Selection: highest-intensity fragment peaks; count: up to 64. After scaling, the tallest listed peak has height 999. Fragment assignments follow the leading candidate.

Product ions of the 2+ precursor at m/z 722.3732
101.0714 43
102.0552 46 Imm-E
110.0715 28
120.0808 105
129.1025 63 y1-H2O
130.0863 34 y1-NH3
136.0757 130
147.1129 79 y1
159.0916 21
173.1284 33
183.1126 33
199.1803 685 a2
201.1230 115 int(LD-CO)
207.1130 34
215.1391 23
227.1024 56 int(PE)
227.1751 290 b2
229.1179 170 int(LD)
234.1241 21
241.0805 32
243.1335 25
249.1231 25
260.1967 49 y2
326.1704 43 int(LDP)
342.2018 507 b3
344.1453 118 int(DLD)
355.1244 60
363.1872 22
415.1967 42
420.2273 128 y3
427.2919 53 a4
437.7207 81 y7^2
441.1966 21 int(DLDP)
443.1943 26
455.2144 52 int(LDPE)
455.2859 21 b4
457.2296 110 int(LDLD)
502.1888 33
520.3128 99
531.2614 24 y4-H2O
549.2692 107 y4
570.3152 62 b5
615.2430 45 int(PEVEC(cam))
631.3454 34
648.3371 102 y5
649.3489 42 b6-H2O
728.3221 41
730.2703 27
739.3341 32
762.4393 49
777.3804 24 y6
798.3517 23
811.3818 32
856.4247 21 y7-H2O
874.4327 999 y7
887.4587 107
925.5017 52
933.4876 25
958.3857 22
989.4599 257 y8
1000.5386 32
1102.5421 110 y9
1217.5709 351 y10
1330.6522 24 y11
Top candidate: LLDLDPEVEC(cam)LK
Match confidence: confident, 99%
Alternative assignments: none found
Modifications: carbamidomethylation on C10; Calculated monoisotopic mass: 1442.7327 Da; Source protein: Golgi phosphoprotein 3 (GOLPH3, Q9H4A6); Protein's organism: Homo sapiens; Neutral mass: 1442.732 Da

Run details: organism=Homo sapiens. Sample details: run type: fraction series; strain: Hep3B; material: cells; health: hepatocellular carcinoma; method: Q Exactive, data-dependent LC-MS/MS; fraction: fraction 2. The technique used to fragment the peptides was HCD.